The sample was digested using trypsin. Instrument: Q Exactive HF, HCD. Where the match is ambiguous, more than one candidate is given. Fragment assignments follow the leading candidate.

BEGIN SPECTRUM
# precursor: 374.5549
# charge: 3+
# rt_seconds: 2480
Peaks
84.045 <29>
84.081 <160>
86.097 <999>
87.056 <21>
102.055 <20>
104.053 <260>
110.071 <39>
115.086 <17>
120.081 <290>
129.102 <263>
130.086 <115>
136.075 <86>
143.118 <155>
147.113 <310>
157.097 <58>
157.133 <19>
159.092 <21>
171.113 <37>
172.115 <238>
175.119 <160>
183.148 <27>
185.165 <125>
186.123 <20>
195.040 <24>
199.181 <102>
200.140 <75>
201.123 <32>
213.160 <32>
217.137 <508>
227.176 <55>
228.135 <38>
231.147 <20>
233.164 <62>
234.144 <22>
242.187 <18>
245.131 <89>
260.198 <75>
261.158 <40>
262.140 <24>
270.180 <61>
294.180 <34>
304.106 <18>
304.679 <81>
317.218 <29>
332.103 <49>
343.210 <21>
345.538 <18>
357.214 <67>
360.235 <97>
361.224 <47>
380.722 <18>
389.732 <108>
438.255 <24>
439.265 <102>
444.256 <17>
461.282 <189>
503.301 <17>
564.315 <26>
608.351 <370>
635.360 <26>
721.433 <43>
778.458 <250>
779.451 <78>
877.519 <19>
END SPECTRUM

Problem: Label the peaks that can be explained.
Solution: 175.119 y1 +R, 360.235 y3 +GK, 461.282 y4 +T, 231.147 y4++, 608.351 y5 +F, 304.679 y5++, 721.433 y6 +I, 361.224 y6++, 778.458 y7 +G, 389.732 y7++, 877.519 y8 +V, 439.265 y8++, 245.131 b2 +MI, 343.210 y3-NH3, 444.256 y4-NH3, 380.722 y7-H2O++, 217.137 a2, 129.102 int(VG-CO), 143.118 int(GI-CO), 157.097 int(VG), 171.113 int(GI), 185.165 int(IV-CO), 186.123 int(GK), 213.160 int(IV), 233.164 int(IF-CO), 261.158 int(IF), 270.180 int(IVG), 84.081 Imm-K-NH3, 86.097 Imm-L/I, 104.053 Imm-M, 120.081 Imm-F

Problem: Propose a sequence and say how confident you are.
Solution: MIVGIFTGKR (confidence 99%)

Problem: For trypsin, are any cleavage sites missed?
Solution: The chain stayed uncut after K9, which makes 1.

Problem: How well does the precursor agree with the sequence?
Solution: Calculation gives m/z 374.5548, hence an error of +0.2 ppm.

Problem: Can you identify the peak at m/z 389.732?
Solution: The peak at m/z 389.732 is assigned to y7++, which represents the last 7 residues (GIFTGKR), charge 2+.